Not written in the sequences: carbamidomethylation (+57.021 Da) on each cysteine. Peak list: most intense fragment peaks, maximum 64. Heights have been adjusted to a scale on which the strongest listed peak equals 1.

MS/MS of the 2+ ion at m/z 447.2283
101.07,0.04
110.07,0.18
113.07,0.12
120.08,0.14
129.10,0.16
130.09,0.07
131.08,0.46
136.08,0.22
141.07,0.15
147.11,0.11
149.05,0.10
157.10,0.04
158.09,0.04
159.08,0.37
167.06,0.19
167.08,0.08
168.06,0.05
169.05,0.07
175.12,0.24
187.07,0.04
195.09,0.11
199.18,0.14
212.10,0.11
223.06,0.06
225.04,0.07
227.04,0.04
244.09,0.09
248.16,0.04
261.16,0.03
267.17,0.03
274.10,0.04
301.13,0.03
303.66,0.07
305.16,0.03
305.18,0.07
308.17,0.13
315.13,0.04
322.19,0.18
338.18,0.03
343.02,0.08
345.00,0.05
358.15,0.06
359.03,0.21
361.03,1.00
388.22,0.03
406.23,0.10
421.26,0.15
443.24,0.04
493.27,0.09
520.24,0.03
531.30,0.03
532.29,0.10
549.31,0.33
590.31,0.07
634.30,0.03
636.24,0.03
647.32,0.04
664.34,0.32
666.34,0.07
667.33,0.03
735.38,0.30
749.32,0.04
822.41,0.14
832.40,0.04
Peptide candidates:
* ASADQVFR (0.99)
PTMs: none
Calculated mass: 892.4403 Da
Precursor mass error: +2.0 ppm
Observed mass: 892.442 Da
Fragment matches:
- y1, 175.12
- y2, 322.19
- y3, 421.26
- y4, 549.31
- y5, 664.34
- y6, 735.38
- y7, 822.41
- b2, 159.08
- y1-17, 158.09
- y2-17, 305.16
- y4-18, 531.30
- y4-17, 532.29
- y5-17, 647.32
- b2-18, 141.07
- b3-18, 212.10
- a2, 131.08
- AD internal, 187.07
- DQ internal, 244.09
- SAD internal, 274.10
- ADQ internal, 315.13
- imm(Q), 101.07
- imm(F), 120.08
Likely also present: LGHYYDPSTGTK/3 at m/z 446.88, with y1 147.11, y2 248.16, y3 305.18, b3 308.17, y4 406.23, y6 590.31, b5 634.30, b6 749.32

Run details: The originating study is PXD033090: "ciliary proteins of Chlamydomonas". The biological source of the sample is Chlamydomonas reinhardtii. Recorded for this sample: strain: 21gr (CC-1690, mt+); genotype: wild type; material: cilia. Enzyme: trypsin. Mass spectrometer Q Exactive HF, fragmentation HCD.